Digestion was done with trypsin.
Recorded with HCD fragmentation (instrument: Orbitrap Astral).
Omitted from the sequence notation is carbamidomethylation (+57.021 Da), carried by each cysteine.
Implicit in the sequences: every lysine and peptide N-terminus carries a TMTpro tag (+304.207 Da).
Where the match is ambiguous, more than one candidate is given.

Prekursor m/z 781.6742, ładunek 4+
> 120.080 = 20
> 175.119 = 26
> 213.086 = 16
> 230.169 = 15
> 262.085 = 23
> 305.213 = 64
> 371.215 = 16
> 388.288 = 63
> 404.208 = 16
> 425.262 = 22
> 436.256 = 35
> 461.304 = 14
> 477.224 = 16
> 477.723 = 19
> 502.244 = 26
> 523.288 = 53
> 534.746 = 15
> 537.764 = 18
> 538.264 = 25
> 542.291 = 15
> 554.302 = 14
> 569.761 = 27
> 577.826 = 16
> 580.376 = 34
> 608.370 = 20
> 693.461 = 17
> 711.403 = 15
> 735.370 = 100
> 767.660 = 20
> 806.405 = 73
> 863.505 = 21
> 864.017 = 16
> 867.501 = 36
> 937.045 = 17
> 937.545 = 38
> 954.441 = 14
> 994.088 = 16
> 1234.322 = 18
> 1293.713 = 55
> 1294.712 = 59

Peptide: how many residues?
Length: 22 residues.

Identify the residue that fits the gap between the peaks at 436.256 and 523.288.
The spacing of 87.032 matches serine (S), whose residue mass is 87.032.

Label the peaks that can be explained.
175.119 y1, 425.262 y3, 554.302 y4, 867.501 y7, 1293.713 y11, 863.505 y12++, 937.045 y13++, 436.256 b1, 523.288 b2, 735.370 b4, 806.405 b5, 213.086 int. PD, 262.085 int. M[Oxidation]N, 580.376 int. FK, 693.461 int. LFK, 120.080 immonium F, 305.213 intact tag, 1294.712 y11 iso1

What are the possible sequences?
  MSPDAM[Oxidation]NALFKPTIDSIIEHLR (secure, 99%)

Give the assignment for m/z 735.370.
The signal at m/z 735.370 corresponds to b4, namely the first 4 residues (MSPD), charge 1+.

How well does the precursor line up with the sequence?
Compared with the calculated m/z (781.6761), the error amounts to -2.5 ppm.